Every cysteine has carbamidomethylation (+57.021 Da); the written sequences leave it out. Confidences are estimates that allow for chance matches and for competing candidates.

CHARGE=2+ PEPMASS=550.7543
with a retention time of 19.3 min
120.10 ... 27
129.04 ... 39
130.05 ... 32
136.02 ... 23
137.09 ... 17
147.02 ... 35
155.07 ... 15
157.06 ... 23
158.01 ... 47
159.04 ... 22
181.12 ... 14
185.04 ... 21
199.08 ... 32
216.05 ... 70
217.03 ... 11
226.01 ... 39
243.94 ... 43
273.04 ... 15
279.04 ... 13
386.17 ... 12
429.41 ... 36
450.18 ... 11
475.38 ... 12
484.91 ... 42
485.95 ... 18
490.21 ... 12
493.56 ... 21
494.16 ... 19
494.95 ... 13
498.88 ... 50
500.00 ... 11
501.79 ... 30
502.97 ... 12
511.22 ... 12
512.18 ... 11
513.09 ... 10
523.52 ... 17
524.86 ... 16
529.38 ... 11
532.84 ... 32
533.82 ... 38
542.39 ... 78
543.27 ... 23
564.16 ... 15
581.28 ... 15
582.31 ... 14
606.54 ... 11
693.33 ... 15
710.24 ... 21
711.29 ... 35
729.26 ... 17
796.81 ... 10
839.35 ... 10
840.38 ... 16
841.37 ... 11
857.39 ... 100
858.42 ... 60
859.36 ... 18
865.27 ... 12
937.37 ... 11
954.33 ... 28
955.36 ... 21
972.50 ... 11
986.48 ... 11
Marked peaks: [(147.02, "y1"), (581.28, "y4"), (710.24, "y5"), (857.39, "y6"), (429.41, "y6++"), (986.48, "y7"), (243.94, "b2"), (839.35, "b6"), (954.33, "b7"), (129.04, "y1-H2O"), (226.01, "b2-H2O"), (937.37, "b7-NH3"), (216.05, "a2"), (120.10, "immonium F"), (136.02, "immonium Y"), (858.42, "y6 M+1"), (955.36, "b7 M+1")]
Candidate peptides:
* NEFERYDK [near certain]
Modified residues: none; Chemical formula: C48H69N13O17; Intensity explained: 38%; Bonds covered: 6 of 7; Order not fixed by the main ion series: R5-Y6

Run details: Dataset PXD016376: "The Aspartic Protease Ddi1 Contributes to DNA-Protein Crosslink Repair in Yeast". Sampled organism(s): Saccharomyces cerevisiae. Experimental condition: material: chromatin fraction. Digestion: trypsin. Recorded with HCD fragmentation (instrument: Orbitrap Fusion). The fragment scans are low resolution (about ±0.5 m/z).